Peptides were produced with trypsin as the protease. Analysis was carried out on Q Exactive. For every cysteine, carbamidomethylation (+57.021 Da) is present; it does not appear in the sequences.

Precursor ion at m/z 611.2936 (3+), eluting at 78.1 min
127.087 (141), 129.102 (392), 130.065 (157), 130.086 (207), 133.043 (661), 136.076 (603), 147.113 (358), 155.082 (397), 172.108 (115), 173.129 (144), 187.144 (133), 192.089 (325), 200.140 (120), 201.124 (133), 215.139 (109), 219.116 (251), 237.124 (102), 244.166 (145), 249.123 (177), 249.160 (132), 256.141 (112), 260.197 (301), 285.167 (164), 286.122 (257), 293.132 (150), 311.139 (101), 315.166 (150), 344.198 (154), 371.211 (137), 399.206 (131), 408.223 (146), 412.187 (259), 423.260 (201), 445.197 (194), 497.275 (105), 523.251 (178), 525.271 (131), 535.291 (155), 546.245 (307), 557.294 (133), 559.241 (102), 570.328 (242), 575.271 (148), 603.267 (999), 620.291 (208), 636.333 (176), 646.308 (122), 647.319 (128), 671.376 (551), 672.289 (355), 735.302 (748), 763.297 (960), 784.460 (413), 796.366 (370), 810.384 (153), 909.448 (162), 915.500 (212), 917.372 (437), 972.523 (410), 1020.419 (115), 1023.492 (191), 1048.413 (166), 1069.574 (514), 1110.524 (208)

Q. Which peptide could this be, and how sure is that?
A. RQCTGCPGMITFYIK
Posterior probability: 99%

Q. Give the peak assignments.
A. 147.11 [y1], 260.20 [y2], 423.26 [y3], 570.33 [y4], 671.38 [y5], 784.46 [y6], 915.50 [y7], 972.52 [y8], 1069.57 [y9], 535.29 [y9(2+)], 285.17 [b2], 445.20 [b3], 546.25 [b4], 603.27 [b5], 763.30 [b6], 917.37 [b8], 1048.41 [b9], 129.10 [y1-18], 130.09 [y1-17], 293.13 [b5-18(2+)], 575.27 [a5], 735.30 [a6], 1020.42 [a9], 127.09 [int(PG-28)], 155.08 [int(PG)], 187.14 [int(IT-28)], 215.14 [int(IT)], 249.12 [int(TF)], 286.12 [int(PGM)], 311.14 [int(FY)], 399.21 [int(PGMI)], 412.19 [int(TFY)], 525.27 [int(ITFY)], 647.32 [int(PGMITF)], 133.04 [immonium C(cam)], 136.08 [immonium Y]

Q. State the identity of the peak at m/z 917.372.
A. m/z: 917.372 | Ion: b8 | Description: the first 8 residues (RQCTGCPG), charge 1+

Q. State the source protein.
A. Cystathionine gamma-lyase (cth, A0A8C4GTD9), residues 323 to 337.